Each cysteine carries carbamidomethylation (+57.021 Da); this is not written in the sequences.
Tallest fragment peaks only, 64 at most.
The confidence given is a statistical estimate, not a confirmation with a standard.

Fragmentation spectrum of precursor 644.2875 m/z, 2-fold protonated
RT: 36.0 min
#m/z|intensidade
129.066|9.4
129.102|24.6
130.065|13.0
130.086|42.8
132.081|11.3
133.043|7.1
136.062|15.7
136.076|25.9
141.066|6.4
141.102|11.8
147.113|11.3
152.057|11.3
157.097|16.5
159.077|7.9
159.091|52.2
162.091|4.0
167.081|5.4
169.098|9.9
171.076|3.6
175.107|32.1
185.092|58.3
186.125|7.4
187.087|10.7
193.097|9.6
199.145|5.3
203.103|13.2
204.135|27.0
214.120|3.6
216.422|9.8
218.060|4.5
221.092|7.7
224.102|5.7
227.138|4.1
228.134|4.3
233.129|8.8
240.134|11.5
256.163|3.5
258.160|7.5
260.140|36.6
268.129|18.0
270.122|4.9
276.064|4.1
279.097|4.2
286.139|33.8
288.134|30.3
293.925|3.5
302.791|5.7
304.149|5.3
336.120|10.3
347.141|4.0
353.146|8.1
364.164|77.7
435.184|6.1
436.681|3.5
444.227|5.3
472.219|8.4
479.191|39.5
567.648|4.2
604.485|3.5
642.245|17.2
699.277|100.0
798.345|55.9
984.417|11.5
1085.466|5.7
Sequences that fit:
1. TTTWVGYDCGK (prob. 0.99)
Modified residues: only the fixed ones; Elemental formula: C56H82N14O19S; Mass error: +0.2 ppm; Bonds covered: 9 of 10; Protein: Vacuolar sorting protein Vps3844 C-terminal domain-containing protein (FOB60_005655, A0A8X7T8R5); Species: Candida parapsilosis; Precursor neutral mass: 1286.560 Da; Order not shown by the fragments: none
Peak annotations: y6 = 699.277, y3 = 364.164, b2-18 = 185.092, y7 = 798.345, immonium W = 159.091, y1-17 = 130.086, y4 = 479.191, internal TW-28 = 260.140, b3-18 = 286.139, a2 = 175.107, internal TW = 288.134, y2 = 204.135, immonium Y = 136.076, y1-18 = 129.102, y5 = 642.245, internal VG = 157.097, b2 = 203.103, y8 = 984.417, y1 = 147.113, internal GYD = 336.120, internal GY-28 = 193.097, b4-18 = 472.219, internal GY = 221.092, y2-18 = 186.125, immonium C(cam) = 133.043, internal VGYD = 435.184, y9 = 1085.466, b3 = 304.149, internal TWVG = 444.227, internal TW-18 = 270.122, internal CG = 218.060, internal YD = 279.097, internal DC = 276.064, y3-17 = 347.141

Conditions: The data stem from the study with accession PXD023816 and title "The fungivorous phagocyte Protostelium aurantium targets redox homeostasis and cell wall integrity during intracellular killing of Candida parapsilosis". Species in the dataset: Lodderomyces parapsilosis and Planoprotostelium fungivorum. Conditions of this sample: material: amoeba trophozoite cytoplasmic granules; medium: 2 mM phosphate buffer with Candida parapsilosis as food; extract: 2% acetic acid extract of membrane pellet, 10 kDa concentrated. The proteins underwent trypsin digestion. Spectrometer: Q Exactive HF.